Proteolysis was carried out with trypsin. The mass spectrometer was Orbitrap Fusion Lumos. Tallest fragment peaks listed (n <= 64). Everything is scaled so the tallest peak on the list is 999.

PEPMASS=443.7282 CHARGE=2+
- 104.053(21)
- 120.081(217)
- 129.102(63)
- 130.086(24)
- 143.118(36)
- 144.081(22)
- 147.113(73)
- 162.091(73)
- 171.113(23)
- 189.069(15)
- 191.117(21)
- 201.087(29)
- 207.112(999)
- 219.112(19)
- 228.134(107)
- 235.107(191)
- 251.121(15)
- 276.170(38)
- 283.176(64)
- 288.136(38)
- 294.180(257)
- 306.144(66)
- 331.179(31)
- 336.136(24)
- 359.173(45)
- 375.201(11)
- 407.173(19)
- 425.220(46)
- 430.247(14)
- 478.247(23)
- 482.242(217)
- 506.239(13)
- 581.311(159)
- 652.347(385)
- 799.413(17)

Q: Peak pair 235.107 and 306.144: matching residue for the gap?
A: The interval measures 71.037 and matches alanine (A), residue mass 71.037.

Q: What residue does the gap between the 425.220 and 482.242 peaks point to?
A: Gap of 57.022 observed, consistent with residue mass 57.021 for glycine (G).

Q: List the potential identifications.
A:
1. SFAVGMFK 99%

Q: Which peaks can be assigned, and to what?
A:
y1	147.11
y2	294.18
y3	425.22
y4	482.24
y5	581.31
y6	652.35
y7	799.41
b2	235.11
b3	306.14
y1-H2O	129.10
y1-NH3	130.09
y2-H2O	276.17
b3-H2O	288.14
a2	207.11
int. AV-CO	143.12
int. AV	171.11
int. GM	189.07
int. FA-CO	191.12
int. FA	219.11
int. AVG	228.13
int. GMF	336.14
int. AVGM	359.17
int. FAVG	375.20
immonium M	104.05
immonium F	120.08

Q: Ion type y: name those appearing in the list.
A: y1, y2, y3, y4, y5, y6 and y7.

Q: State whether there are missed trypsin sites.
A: None were missed.

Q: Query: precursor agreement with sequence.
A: Since the calculated m/z is 443.7282, the error works out to 0.0 ppm.